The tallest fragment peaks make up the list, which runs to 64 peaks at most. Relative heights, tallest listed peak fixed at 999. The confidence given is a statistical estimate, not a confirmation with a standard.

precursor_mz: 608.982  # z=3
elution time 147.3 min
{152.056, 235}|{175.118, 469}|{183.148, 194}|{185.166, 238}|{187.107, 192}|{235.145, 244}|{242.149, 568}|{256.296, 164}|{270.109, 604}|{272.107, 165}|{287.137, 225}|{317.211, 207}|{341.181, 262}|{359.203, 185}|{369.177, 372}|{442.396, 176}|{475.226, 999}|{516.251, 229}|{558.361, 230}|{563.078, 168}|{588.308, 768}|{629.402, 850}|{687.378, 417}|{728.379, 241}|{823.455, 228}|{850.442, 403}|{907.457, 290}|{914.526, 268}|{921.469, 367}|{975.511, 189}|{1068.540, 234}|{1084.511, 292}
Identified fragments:
y4: 475.23
y5: 588.31
internal PGD: 270.11
b2: 242.15
y1: 175.12
y6: 687.38
y7: 850.44
internal PGDV: 369.18
y8: 921.47
y9: 1068.54
y2-17: 287.14
Best match: LQPGDVFFAYVLGNER
Probability correct: 99%
Formula: C85H125N21O24 | Calculated monoisotopic mass: 1823.9206 Da | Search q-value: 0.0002 | Protein match: UDP-N-acetylmuramoyl-L-alanyl-D-glutamate--2,6-diaminopimelate ligase (murE, Q1LIM1) | Position in protein: 39-54 | Species: Cupriavidus metallidurans | Neutral mass: 1823.924 Da | Order not fixed by the main ion series: L1-Q2, P3-F7, G13-E15

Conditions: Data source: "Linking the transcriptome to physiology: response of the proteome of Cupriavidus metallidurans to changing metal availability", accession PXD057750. Sample source (organism): Cupriavidus metallidurans CH34. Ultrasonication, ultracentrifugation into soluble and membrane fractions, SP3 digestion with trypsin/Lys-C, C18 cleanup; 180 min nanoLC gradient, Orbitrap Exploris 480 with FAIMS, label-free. Proteolysis was carried out with trypsin. Spectra were acquired by HCD fragmentation; the instrument was Orbitrap Exploris 480.